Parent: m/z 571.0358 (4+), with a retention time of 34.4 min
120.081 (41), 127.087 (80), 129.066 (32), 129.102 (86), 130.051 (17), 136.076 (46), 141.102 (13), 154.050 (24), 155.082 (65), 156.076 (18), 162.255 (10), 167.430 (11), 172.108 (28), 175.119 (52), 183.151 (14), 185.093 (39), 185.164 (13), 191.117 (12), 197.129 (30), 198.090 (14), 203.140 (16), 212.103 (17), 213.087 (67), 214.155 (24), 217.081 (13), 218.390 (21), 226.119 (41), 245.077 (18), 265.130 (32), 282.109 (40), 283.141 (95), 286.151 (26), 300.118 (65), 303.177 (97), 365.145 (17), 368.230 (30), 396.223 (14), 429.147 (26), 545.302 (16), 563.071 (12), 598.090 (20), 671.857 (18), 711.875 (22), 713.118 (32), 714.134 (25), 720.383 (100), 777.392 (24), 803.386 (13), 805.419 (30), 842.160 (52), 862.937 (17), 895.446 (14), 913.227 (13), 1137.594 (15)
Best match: GPQIPDSM(+15.99)PPKASREEIEQR, 0.90
Mods: oxidation on M8
Theoretical neutral mass: 2280.1168 Da
Precursor error: -1.2 ppm
Cleavages seen: 9 of 19
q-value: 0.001
Measured neutral mass: 2280.114 Da
Identified fragments:
720.383 → y12 2+
303.177 → y2
283.141 → b3
127.087 → a2
155.082 → b2
300.118 → internal-PDS
175.119 → y1
282.109 → internal-PDS-H2O
265.130 → b3-H2O
368.230 → a4
286.151 → y2-NH3
711.875 → y12-NH3 2+
671.857 → y11 2+
545.302 → y4
396.223 → b4
803.386 → y6

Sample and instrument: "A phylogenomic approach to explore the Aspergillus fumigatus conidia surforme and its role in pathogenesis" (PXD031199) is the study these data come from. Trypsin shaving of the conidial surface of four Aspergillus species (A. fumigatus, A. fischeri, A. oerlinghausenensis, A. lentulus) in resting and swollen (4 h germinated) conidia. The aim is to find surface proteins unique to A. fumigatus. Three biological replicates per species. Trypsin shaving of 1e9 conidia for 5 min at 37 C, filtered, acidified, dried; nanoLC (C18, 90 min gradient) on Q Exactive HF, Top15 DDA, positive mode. The sample: material: conidial surface peptides (trypsin shaving); medium: potato dextrose agar. The proteins were cleaved with trypsin. Spectra from Q Exactive HF.